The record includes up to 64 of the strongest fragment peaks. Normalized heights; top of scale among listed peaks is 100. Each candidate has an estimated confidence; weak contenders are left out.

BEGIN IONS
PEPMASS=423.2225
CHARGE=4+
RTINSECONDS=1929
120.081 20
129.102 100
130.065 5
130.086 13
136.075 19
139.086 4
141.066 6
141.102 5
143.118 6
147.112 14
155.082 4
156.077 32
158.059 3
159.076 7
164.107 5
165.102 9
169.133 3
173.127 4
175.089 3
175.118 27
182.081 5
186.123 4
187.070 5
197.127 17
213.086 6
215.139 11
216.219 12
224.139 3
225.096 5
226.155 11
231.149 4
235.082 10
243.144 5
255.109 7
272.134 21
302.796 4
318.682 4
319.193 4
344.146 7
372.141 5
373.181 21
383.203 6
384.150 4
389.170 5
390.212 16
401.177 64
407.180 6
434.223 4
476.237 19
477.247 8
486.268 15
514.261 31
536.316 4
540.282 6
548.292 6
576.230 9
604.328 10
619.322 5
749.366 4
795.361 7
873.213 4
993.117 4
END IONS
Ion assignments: immonium Y (136.075) | y1 (175.118) | b2-17 (255.109) | b2 (272.134) | y5^2+ (318.682) | a3 (373.181) | y6^2+ (383.203) | b3-17 (384.150) | b3 (401.177) | y8^2+ (476.237) | a4 (486.268) | b4 (514.261) | y9^2+ (540.282) | y4-17 (548.292)
Proposed peptides:
#1 RDELPKGEEAAYRR - almost certain
Modifications: none | Elemental formula: C71H116N24O24 | Calculated mass: 1688.8594 Da | Explained intensity: 36% | Backbone bonds with an ion: 8 of 13 | Neutral mass: 1688.861 Da

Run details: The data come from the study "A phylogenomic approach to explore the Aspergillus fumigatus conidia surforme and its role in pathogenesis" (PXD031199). Recorded for this sample: material: conidial surface peptides (trypsin shaving); medium: potato dextrose agar. The peptides result from digestion with trypsin. The measurements were made on Q Exactive HF.